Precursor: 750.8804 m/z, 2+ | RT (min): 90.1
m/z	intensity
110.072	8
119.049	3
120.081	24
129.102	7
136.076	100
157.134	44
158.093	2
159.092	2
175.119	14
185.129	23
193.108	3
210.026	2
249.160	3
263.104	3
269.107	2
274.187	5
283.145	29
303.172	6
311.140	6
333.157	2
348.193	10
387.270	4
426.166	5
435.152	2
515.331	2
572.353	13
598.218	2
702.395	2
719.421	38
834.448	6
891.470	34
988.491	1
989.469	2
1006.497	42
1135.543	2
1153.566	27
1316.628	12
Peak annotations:
175.12: y1 +R
274.19: y2 +V
387.27: y3 +I
515.33: y4 +Q
572.35: y5 +G
719.42: y6 +F
834.45: y7 +D
891.47: y8 +G
1006.50: y9 +D
1153.57: y10 +F
1316.63: y11 +Y
185.13: b2 +AI
348.19: b3 +Y
158.09: y1-NH3
702.40: y6-NH3
988.49: y9-H2O
989.47: y9-NH3
157.13: a2
263.10: FD internal
283.15: YF-CO internal
311.14: YF internal
333.16: FGQ internal
426.17: YFD internal
435.15: FDGD internal
120.08: imm(F)
136.08: imm(Y)
Possible peptides: {"AIYFDGDFGQIVR": "99%"}
Mods: none | Elemental formula: C70H101N17O20 | Calculated monoisotopic mass: 1499.7409 Da | Precursor mass error: +3.6 ppm | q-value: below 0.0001

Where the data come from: Protein digestion was performed with trypsin. Mass spectrometer used: Q Exactive.